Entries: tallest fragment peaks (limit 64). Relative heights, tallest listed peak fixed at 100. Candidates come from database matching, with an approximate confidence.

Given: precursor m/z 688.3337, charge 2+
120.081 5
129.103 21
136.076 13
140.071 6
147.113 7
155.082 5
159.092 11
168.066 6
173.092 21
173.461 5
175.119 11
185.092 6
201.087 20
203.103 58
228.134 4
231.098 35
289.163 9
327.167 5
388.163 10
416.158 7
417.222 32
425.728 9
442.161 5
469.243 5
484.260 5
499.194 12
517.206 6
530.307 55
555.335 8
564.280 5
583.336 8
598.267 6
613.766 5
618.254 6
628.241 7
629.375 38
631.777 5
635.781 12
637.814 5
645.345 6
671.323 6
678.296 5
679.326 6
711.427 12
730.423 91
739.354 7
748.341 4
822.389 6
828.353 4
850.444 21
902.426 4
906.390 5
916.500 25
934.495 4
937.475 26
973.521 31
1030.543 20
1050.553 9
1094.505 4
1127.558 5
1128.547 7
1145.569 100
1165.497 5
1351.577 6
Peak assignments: 1145.569 -> y10, 730.423 -> y6, 203.103 -> a2, 530.307 -> y4, 629.375 -> y5, 231.098 -> b2, 417.222 -> y3, 973.521 -> y8, 916.500 -> y7, 1030.543 -> y9, 175.119 -> y1, 159.092 -> Imm-W, 289.163 -> y2, 416.158 -> int(N(deam)GGW), 628.241 -> b6-H2O, 1128.547 -> y10-NH3, 679.326 -> parent-H2O++, 1127.558 -> y10-H2O, 564.280 -> y10-H2O++, 637.814 -> y11++, 442.161 -> b5-H2O, 828.353 -> b8-H2O
Putative peptide: TEN(deam)GGWTVIQNR
Chance of being right: 0.35
Observed mass: 1374.653 Da

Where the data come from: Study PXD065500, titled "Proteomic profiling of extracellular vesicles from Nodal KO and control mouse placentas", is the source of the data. Sample organism: Mus musculus. Sample conditions: material: placental extracellular vesicles; time: embryonic day 10.5; extract: size exclusion chromatography EVs, gel band. Digestion enzyme: trypsin. The mass spectrometer was Orbitrap Fusion.